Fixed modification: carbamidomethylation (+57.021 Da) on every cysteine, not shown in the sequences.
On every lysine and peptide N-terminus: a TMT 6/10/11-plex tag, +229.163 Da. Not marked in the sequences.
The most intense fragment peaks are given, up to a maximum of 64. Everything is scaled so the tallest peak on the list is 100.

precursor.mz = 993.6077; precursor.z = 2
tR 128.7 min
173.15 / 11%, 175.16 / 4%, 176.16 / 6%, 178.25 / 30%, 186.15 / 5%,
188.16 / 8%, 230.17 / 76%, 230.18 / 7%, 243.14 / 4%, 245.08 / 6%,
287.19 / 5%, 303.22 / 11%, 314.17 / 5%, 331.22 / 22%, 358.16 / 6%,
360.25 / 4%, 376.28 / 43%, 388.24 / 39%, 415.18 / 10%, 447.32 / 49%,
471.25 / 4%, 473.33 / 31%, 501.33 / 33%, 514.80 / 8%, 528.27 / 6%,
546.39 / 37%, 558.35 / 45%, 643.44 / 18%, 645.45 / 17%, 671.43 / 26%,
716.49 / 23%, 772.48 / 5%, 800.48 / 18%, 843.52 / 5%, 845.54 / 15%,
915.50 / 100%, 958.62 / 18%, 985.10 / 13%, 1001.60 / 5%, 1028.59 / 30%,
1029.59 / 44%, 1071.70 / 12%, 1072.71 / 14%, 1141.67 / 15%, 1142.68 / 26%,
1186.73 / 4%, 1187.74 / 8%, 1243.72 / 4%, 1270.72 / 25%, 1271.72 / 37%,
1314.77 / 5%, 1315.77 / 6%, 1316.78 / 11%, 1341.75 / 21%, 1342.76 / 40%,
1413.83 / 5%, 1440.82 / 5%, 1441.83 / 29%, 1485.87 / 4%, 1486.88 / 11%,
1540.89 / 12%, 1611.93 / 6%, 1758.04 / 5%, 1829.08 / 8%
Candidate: TGIGIEDILEAVVAK (secure, 99%)
Precursor error: +9.8 ppm
Explained intensity: 73%
Cleavages seen: 14 of 14
Protein: Elongation factor 4 (lepA, B8FUP2)
Protein positions: 169-183
Peak annotations: [(915.50, "b7"), (230.17, "cleaved tag"), (447.32, "y2"), (558.35, "b4"), (376.28, "y1"), (388.24, "b2"), (546.39, "y3"), (1271.72, "b10 isotope"), (501.33, "b3"), (473.33, "a3"), (1028.59, "b8"), (671.43, "b5"), (1270.72, "b10"), (716.49, "y5"), (331.22, "b1"), (1341.75, "b11"), (958.62, "y7"), (800.48, "b6"), (643.44, "a5"), (645.45, "y4"), (845.54, "y6"), (1141.67, "b9"), (1072.71, "y8 isotope"), (985.10, "parent-NH3++"), (1071.70, "y8"), (303.22, "a1"), (415.18, "GIED internal"), (1315.77, "y10"), (245.08, "ED internal"), (358.16, "IED internal"), (314.17, "LEA internal"), (1440.82, "b12"), (772.48, "a6"), (471.25, "IEDI internal"), (1485.87, "y12"), (243.14, "IE internal"), (360.25, "a2"), (1186.73, "y9")]

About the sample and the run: The sample is from Desulfitobacterium hafniense DCB-2. Conditions of this sample: strain: DCB-2; material: cells; extract: OFF-Gel peptide fraction; fraction: 01. Enzyme used for proteolysis: trypsin. Instrument: Orbitrap Fusion Lumos, HCD.